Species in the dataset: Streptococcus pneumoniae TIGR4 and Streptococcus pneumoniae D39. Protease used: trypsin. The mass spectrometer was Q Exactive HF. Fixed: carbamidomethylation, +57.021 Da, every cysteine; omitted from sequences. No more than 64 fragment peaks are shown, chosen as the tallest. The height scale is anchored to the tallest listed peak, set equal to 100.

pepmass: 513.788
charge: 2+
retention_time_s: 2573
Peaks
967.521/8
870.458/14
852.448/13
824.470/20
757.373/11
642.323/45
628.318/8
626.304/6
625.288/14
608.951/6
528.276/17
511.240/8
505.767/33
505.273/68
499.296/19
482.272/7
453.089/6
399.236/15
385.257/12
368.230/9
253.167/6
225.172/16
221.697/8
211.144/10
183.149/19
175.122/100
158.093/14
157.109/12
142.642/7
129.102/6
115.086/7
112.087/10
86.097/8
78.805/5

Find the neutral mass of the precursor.
1025.561 Da, the result of (m/z minus 1.00728) times 2.

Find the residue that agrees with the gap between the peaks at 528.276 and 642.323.
They sit 114.047 apart, and that matches asparagine (N) (residue mass 114.043).

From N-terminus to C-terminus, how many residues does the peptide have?
Length: 8 residues.

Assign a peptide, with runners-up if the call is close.
RLEENPLR
Match confidence: confident

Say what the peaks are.
L/I immonium 86.097, R-17 immonium 112.087, y1-18 157.109, y1-17 158.093, y1 175.122, internal PL-28 183.149, internal PL 211.144, b2-17 253.167, y3-17 368.230, y3 385.257, b3 399.236, y4-17 482.272, y4 499.296, parent-17(2+) 505.273, b4 528.276, b5-17 625.288, b5 642.323, y6 757.373, b7 852.448, y7 870.458